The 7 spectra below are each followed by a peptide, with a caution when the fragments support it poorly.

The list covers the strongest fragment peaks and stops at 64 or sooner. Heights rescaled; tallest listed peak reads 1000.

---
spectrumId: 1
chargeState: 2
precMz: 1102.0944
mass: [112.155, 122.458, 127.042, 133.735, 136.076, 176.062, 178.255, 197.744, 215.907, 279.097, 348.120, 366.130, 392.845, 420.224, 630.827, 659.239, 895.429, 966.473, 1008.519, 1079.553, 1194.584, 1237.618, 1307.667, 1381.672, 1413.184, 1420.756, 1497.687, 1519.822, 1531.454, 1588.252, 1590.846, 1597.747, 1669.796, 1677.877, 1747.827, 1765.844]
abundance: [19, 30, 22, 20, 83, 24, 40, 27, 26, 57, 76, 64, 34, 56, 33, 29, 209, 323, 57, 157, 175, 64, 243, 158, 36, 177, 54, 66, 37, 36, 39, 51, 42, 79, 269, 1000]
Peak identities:
m/z 966.473: y10
m/z 1079.553: y11
m/z 1194.584: y12
m/z 1307.667: y13
m/z 1420.756: y14
m/z 1519.822: y15
m/z 1590.846: y16
m/z 1677.877: y17
Proposed peptide: LVGQGASAVLLDLPNSGGEAQAK[Label:13C(6)15N(2)]
Reliability: very likely
Mass error: +0.3 ppm
Stretches of unproven order: L1-A6, P14-K23

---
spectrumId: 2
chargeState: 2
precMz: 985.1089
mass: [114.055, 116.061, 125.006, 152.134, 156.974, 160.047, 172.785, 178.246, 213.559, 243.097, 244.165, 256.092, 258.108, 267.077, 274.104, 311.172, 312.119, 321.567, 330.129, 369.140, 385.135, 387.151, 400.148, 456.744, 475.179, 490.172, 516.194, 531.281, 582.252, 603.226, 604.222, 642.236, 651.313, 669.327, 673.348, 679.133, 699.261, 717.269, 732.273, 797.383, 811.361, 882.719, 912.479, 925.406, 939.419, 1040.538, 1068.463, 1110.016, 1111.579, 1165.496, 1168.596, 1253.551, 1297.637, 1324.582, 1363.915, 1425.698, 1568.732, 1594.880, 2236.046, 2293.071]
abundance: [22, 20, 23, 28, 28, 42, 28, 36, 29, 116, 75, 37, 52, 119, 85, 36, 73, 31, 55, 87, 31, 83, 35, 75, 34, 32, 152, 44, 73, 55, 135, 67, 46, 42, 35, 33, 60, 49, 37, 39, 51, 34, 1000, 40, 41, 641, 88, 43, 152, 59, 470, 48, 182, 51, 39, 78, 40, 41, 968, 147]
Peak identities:
m/z 669.327: b6
m/z 1111.579: b9
m/z 651.313: b6-H2O
Proposed peptide: HLPASYLYR[Label:13C(6)15N(4)]VVLLR[Label:13C(6)15N(4)]LK[Label:13C(6)15N(2)]
Reliability: long shot

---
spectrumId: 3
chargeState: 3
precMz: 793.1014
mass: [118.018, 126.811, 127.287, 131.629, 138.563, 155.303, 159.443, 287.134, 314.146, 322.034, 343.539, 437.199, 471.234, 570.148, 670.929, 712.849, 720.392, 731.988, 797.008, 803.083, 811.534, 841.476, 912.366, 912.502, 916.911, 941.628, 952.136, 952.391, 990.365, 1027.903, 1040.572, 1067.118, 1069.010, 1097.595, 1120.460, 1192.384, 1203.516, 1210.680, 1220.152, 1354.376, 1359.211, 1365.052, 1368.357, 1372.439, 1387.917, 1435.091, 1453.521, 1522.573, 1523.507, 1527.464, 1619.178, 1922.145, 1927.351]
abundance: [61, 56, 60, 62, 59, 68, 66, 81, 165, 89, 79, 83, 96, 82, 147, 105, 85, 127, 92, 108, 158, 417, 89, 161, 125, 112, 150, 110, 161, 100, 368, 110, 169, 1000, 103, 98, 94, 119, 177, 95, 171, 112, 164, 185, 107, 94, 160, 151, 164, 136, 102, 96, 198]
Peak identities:
m/z 841.476: y7
m/z 1040.572: y10
m/z 1097.595: y11
m/z 1210.680: y12
m/z 314.146: b3
m/z 287.134: int. AQS
Proposed peptide: NAQMAQSPILLLGGAASTLLQNR[Label:13C(6)15N(4)]
Reliability: very likely
Mass error: +0.0 ppm
Stretches of unproven order: N1-Q3, M4-L11, G14-A16, S17-R23

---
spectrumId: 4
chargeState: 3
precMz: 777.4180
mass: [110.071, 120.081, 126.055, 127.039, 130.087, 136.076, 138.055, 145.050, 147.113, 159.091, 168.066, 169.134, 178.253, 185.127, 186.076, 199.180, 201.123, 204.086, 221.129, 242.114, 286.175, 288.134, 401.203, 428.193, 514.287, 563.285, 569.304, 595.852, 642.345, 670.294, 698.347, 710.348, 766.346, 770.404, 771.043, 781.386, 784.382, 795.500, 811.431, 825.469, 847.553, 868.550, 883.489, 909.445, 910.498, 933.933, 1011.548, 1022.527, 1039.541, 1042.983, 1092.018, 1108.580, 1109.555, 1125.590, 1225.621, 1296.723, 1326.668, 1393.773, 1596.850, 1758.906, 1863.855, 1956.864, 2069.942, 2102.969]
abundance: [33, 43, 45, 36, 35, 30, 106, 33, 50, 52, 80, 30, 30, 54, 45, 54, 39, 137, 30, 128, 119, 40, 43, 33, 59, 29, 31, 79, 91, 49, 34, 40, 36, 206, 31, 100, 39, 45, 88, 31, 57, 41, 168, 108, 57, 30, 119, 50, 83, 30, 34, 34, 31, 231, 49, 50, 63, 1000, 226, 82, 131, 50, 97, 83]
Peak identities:
m/z 185.127: y1
m/z 563.285: y4
m/z 710.348: y5
m/z 781.386: y6
m/z 909.445: y7
m/z 1022.527: y8
m/z 825.469: b8
m/z 120.081: imm(F)
m/z 136.076: imm(Y)
Proposed peptide: K[Label:13C(6)15N(2)]FANSLVGVQQQLQAFNTYR[Label:13C(6)15N(4)]
Reliability: very likely
Mass error: +1.0 ppm
Stretches of unproven order: K1-G8, V9-Q12, N17-Y19

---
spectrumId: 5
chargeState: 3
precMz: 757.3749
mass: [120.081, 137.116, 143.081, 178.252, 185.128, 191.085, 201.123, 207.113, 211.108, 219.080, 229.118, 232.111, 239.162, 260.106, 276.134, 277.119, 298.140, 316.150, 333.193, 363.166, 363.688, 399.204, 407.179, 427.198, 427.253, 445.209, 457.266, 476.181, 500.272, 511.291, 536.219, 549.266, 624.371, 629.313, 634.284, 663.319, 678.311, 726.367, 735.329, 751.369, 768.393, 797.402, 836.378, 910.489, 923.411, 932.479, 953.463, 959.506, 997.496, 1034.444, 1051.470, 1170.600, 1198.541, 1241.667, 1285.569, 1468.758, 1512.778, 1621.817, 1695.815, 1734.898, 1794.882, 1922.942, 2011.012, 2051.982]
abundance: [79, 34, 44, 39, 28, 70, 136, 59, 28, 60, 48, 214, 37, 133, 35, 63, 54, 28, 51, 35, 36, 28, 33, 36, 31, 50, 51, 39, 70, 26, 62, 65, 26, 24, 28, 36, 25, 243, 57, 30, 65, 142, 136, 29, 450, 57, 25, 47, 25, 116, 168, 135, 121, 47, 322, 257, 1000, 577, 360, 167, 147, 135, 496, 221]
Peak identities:
m/z 511.291: y4
m/z 959.506: y8
m/z 1621.817: y14
m/z 1734.898: y15
m/z 932.479: y16++
m/z 2011.012: y17
m/z 260.106: b2
m/z 407.179: b3
m/z 536.219: b4
m/z 137.116: y1-H2O
m/z 997.496: y17-NH3++
m/z 232.111: a2
m/z 751.369: precursor-H2O+++
m/z 298.140: int. PAE
m/z 663.319: int. PAENDK[Label:13C(6)15N(2)]
m/z 120.081: imm(F)
Proposed peptide: C[Carbamidomethyl]VFELPAENDK[Label:13C(6)15N(2)]PHDVEINK[Label:13C(6)15N(2)]
Reliability: toss-up

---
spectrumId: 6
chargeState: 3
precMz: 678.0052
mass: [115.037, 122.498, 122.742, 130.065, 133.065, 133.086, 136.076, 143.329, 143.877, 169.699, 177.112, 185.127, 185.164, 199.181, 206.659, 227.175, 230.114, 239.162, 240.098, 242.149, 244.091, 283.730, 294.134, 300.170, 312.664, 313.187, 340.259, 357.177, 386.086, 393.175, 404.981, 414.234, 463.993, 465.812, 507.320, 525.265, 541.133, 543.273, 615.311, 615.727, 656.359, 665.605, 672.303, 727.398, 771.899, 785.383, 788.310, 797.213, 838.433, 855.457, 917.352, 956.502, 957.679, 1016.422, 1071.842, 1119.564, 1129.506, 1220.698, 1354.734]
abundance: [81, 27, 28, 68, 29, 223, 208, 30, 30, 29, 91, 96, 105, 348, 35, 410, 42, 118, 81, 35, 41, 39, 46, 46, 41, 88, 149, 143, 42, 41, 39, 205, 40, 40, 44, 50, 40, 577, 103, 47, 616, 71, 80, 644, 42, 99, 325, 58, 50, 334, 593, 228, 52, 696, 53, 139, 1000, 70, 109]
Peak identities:
m/z 185.127: y1
m/z 242.149: y2
m/z 313.187: y3
m/z 414.234: y4
m/z 543.273: y5
m/z 656.359: y6
m/z 727.398: y7
m/z 855.457: y8
m/z 956.502: y9
m/z 1119.564: y10
m/z 357.177: b3
m/z 785.383: b6
m/z 525.265: y5-H2O
m/z 615.311: y11-H2O++
m/z 230.114: int. TAG
m/z 393.175: int. QYT
m/z 136.076: imm(Y)
Proposed peptide: IDQWLEQYTQAIETAGR[Label:13C(6)15N(4)]
Reliability: near certain
Mass error: +0.0 ppm
Stretches of unproven order: I1-Q3, W4-E6

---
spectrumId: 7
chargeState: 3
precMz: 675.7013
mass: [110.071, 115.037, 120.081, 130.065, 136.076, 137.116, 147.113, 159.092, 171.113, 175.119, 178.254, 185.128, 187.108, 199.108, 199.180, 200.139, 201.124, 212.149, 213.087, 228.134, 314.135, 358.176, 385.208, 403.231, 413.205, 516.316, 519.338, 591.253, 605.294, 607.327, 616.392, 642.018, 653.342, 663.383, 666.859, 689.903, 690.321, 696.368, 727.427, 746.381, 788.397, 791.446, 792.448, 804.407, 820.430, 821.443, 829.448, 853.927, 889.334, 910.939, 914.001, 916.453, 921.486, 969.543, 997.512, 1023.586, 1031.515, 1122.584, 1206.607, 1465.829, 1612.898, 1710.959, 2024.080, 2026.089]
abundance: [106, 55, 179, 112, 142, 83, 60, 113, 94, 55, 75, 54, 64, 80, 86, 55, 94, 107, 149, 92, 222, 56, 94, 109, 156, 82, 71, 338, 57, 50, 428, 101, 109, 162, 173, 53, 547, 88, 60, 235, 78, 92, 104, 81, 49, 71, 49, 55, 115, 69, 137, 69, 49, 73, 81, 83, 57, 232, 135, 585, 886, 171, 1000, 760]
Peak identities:
m/z 212.149: y2
m/z 519.338: y5
m/z 616.392: y6
m/z 689.903: y13++
m/z 1465.829: y14
m/z 1612.898: y15
m/z 914.001: y17++
m/z 642.018: y18+++
m/z 199.108: b2
m/z 314.135: b3
m/z 413.205: b4
m/z 1031.515: b10
m/z 137.116: y1-H2O
m/z 727.427: y7-NH3
m/z 171.113: a2
m/z 385.208: a4
m/z 110.071: imm(H)
m/z 120.081: imm(F)
Proposed peptide: TPDVFSSSPLHLQPPPLGK[Label:13C(6)15N(2)]
Reliability: near certain
Mass error: -0.1 ppm
Stretches of unproven order: S7-L10, H11-Q13, P15-L17, G18-K19

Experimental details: This sample is of Homo sapiens origin. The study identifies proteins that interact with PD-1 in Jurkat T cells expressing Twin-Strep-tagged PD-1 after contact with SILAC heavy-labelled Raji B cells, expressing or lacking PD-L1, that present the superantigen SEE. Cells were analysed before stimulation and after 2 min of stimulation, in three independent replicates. For digestion, trypsin was used. Instrument for these spectra: Orbitrap Fusion Lumos. Fragment peaks have been charge-reduced to 1+ wherever their charge could be determined.